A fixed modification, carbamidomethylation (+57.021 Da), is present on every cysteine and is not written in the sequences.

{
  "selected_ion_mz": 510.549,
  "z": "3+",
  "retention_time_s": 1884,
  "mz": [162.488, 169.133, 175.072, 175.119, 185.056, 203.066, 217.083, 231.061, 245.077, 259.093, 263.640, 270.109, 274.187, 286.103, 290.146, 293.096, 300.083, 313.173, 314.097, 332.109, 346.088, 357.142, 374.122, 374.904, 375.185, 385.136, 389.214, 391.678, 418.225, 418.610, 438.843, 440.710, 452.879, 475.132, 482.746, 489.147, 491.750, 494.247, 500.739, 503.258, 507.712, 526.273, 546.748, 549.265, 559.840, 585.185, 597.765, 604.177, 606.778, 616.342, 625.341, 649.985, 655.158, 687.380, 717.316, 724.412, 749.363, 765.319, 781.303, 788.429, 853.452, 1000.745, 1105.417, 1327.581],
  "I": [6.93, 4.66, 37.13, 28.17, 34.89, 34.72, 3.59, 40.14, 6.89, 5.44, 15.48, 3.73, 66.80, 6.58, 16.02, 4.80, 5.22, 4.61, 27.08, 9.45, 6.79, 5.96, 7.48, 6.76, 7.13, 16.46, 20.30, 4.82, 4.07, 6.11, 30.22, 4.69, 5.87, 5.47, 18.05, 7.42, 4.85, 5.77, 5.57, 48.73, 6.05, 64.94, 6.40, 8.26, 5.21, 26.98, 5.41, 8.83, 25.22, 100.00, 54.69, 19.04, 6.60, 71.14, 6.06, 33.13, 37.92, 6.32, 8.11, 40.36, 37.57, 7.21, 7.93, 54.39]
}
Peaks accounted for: 526.273 y4, 625.341 y5, 1327.581 y11, 231.061 internal DD, 853.452 y7, 175.072 a2, 185.056 b2-H2O, 203.066 b2, 724.412 y6, 175.119 y1, 606.778 y10^2, 389.214 y3, 482.746 y8-H2O^2, 290.146 y2, 263.640 y4^2, 549.265 y9^2, 374.122 internal DEE, 489.147 internal DDEE, 245.077 internal DE, 346.088 internal DDD, 765.319 parent^2, 475.132 internal DDDE, 259.093 internal EE, 300.083 b3-H2O, 491.750 y8^2, 313.173 y5^2, 418.225 y7-H2O^2, 217.083 internal DE-CO
Candidate sequences:
1) DSDDDEEVVHVDR [99%]
PTMs: none | Monoisotopic mass: 1528.6278 Da | Explained intensity: 48% | Cleavages seen: 11 of 12 | Measured neutral mass: 1528.625 Da | Order not shown by the fragments: D1-S2

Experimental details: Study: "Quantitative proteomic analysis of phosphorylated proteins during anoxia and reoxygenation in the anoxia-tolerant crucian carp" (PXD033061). Taxon: Carassius carassius. Sample details: material: brain; extract: phosphopeptides (TiO2 enrichment). The proteins underwent trypsin digestion. The instrument used was Q Exactive.